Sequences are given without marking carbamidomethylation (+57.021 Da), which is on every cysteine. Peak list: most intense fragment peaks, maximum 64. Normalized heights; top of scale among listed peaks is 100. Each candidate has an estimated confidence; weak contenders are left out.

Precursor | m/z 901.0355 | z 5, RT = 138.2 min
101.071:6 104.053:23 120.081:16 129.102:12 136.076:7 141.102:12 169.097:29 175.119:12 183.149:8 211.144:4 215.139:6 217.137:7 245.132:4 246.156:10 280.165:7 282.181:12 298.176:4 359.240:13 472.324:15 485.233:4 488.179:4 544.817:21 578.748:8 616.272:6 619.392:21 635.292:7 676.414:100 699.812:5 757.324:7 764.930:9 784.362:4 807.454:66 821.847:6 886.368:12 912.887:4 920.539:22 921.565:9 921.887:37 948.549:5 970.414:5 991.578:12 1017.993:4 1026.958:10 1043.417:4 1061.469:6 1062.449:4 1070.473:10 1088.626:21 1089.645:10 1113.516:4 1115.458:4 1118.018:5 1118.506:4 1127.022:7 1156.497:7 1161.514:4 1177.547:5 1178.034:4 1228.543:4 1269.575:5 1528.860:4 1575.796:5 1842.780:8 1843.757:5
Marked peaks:
  104.053 M immonium
  120.081 F immonium
  129.102 b2^2
  136.076 Y immonium
  141.102 internal AP-CO
  169.097 internal AP
  175.119 y1
  183.149 internal PI-CO
  211.144 internal PI
  215.139 internal IT
  217.137 internal MI-CO
  245.132 internal MI
  246.156 y2
  280.165 internal PIS-H2O
  282.181 internal API
  298.176 internal PIS
  359.240 y3
  472.324 y4
  488.179 internal PDGSM
  544.817 y10^2
  578.748 b9^2
  619.392 y5
  635.292 b10^2
  676.414 y6
  699.812 b11^2
  757.324 b12^2
  807.454 y7
  821.847 b13^2
  886.368 b14^2
  912.887 b15-H2O^2
  920.539 y8
  921.887 b15^2
  970.414 b16^2
  991.578 y9
  1017.993 y19^2
  1026.958 b17^2
  1043.417 b8
  1061.469 b18-H2O^2
  1070.473 b18^2
  1088.626 y10
  1118.018 b19-H2O^2
  1118.506 b19-NH3^2
  1127.022 b19^2
  1156.497 b9
  1177.547 b20^2
  1269.575 b10
  1575.796 y15
  1842.780 b15
Sequence: KKDYCGCMIIEDEEAPISITLDDTKPDGSMPAIMGFILAR
Estimated probability: 0.99
Modified residues: only the fixed ones
Monoisotopic mass: 4500.1395 Da
Error: +0.4 ppm
Intensity explained: 88%
Bond coverage: 26 of 39
Source protein: Amine oxidase [flavin-containing] A (Maoa, Q64133)
Species: Mus musculus
Neutral mass: 4500.141 Da

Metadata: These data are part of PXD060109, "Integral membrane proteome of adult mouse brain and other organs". The sample was obtained from Mus musculus. Recorded for this sample: genotype: wild type; material: intestine; extract: integral membrane fraction (carbonate-extracted); time: adult. Enzymatic digestion was performed using trypsin.